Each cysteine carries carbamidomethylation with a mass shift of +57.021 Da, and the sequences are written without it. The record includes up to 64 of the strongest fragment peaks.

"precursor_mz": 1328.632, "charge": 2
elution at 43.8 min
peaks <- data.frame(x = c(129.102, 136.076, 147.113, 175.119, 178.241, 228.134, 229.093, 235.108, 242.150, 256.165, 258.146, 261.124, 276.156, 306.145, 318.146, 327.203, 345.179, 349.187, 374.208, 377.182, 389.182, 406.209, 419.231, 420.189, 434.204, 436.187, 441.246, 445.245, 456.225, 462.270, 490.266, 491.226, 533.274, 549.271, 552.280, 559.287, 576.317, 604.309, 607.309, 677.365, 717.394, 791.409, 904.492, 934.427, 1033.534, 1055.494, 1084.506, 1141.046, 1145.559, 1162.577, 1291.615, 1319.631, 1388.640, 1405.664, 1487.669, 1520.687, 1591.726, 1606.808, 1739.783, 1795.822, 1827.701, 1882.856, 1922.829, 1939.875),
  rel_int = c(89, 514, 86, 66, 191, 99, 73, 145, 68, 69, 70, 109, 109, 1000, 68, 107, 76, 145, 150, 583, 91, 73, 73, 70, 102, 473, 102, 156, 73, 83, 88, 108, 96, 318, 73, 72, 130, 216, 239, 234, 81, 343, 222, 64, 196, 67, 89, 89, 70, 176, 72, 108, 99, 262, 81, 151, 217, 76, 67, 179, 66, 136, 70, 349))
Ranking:
- AAYALGGLGSGFADNEEELNKLCEK [99%]
Modifications: only the fixed ones
Calculated mass: 2655.2486 Da
Intensity explained: 73%
Residues the ladder does not order: A1-Y3, G11-F12
Ion assignments:
  147.113 y1
  276.156 y2
  436.187 y3
  549.271 y4
  677.365 y5
  791.409 y6
  904.492 y7
  1033.534 y8
  1162.577 y9
  1291.615 y10
  1405.664 y11
  1520.687 y12
  1591.726 y13
  1795.822 y15
  1882.856 y16
  1939.875 y17
  1055.494 y19^2
  306.145 b3
  377.182 b4
  490.266 b5
  604.309 b7
  717.394 b8
  129.102 y1-H2O
  258.146 y2-H2O
  1145.559 y9-NH3
  1388.640 y11-NH3
  1922.829 y17-NH3
  349.187 a4
  462.270 a5
  576.317 a7
  1319.631 prec-H2O^2
  228.134 int. LN
  235.108 int. AY
  242.150 int. ALG
  419.231 int. AYAL
  136.076 imm. Y

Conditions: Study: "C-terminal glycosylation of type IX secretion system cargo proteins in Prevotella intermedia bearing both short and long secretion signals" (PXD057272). Sample species: Prevotella intermedia ATCC 25611 = DSM 20706. Experimental condition: strain: ATCC 25611; medium: brain-heart infusion and tryptic soy broth with hemin, vitamin K and cysteine; time: 24 h growth. The peptides result from digestion with trypsin. The mass spectrometer was Orbitrap Fusion Lumos.